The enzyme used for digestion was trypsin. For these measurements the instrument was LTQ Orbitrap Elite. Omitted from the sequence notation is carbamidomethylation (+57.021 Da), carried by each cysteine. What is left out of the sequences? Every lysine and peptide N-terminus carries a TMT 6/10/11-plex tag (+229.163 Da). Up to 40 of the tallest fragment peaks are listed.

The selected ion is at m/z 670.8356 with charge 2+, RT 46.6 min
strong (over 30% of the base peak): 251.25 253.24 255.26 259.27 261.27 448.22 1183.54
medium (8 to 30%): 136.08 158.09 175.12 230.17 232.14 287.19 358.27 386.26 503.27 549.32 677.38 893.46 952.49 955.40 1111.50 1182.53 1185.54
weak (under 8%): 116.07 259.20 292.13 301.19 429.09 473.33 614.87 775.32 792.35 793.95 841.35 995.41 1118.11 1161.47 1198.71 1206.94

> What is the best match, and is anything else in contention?
1. GVYQTDSEGR [confident, 99%]

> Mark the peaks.
448.22 → y4
677.38 → b4
230.17 → whole tag
232.14 → y2
893.46 → b6
175.12 → y1
549.32 → b3
386.26 → b2
358.27 → a2
136.08 → imm Y
287.19 → b1
955.40 → y8
158.09 → y1-NH3
792.35 → y7
259.20 → a1
775.32 → y7-NH3

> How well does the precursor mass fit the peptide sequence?
-0.3 ppm, based on a calculated m/z of 670.8358.

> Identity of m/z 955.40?
The peak at m/z 955.40 is y8: the last 8 residues (YQTDSEGR), charge 1+.

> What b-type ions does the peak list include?
b1, b2, b3, b4 and b6.